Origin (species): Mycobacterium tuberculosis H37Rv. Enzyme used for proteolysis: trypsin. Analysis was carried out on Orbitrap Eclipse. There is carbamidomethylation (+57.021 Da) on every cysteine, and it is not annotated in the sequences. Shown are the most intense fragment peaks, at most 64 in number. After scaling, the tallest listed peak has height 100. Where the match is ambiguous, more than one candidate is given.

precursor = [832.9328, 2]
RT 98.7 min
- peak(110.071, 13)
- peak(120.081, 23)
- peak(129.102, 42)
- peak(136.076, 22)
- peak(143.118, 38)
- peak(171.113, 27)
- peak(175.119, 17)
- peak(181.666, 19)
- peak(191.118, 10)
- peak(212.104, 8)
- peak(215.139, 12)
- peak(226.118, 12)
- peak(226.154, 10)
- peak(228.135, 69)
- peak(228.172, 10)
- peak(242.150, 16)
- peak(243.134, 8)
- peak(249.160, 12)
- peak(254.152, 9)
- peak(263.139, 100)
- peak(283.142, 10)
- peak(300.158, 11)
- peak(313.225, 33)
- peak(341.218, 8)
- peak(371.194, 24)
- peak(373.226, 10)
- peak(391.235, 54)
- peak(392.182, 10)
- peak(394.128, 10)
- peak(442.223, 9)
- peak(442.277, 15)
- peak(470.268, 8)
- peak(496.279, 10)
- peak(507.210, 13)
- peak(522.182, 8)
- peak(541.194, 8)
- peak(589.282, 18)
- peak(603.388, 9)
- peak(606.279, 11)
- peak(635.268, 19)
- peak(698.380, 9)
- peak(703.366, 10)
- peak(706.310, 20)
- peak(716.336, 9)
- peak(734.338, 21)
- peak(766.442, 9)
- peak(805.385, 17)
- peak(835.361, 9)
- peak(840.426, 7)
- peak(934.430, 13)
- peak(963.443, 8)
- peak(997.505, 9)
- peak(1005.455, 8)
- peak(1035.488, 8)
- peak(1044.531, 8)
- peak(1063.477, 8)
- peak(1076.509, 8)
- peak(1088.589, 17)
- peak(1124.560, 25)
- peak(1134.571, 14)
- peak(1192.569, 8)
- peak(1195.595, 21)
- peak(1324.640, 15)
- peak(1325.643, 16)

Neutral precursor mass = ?
Taking the proton mass 1.00728 off the m/z and then multiplying by 2 gives 1663.851 Da.

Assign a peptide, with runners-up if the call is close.
VAGLEAGADDYLVKPF
Posterior probability: 0.99

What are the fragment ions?
Imm-F (120.081), Imm-Y (136.076), a2 (143.118), b2 (171.113), b3 (228.135), int(AGL) (242.150), y2 (263.139), int(GLE) (300.158), a4 (313.225), b4 (341.218), int(AGLE) (371.194), y3-H2O (373.226), y3 (391.235), int(DYL) (392.182), int(DDYL) (507.210), y5 (603.388), y6 (766.442), y10 (1124.560), y11 (1195.595), y12 (1324.640), y12 iso1 (1325.643)